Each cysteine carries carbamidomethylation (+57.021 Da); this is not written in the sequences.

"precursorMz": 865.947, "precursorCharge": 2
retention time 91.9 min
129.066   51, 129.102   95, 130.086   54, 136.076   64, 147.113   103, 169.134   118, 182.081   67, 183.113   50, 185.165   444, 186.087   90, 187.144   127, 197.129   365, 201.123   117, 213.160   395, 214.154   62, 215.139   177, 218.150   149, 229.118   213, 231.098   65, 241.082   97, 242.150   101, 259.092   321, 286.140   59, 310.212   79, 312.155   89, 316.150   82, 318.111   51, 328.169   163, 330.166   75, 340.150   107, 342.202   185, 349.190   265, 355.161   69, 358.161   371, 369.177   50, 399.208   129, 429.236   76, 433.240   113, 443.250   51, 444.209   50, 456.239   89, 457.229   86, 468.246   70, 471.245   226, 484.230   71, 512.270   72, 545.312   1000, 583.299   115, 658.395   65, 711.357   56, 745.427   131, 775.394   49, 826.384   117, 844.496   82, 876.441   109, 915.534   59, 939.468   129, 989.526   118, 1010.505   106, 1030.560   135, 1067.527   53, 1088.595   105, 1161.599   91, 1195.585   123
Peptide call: AGFAHVQDLAGQIQIY [90%]
PTMs: none; Chemical formula: C79H119N21O23; Explained intensity: 12%; Cleavages seen: 10 of 15; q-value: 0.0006
Peaks accounted for:
y1: 182.081
b2: 129.066
b5: 484.230
b6: 583.299
b7: 711.357
b8: 826.384
b9: 939.468
b10: 1010.505
b11: 1067.527
b12: 1195.585
a5: 456.239
imm(Y): 136.076

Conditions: This sample is of Staphylococcus aureus origin. Conditions of this sample: strain: SA191REV (sequence type 239); material: cells; medium: LB. Protein digestion was performed with trypsin. Data were collected on Q Exactive HF.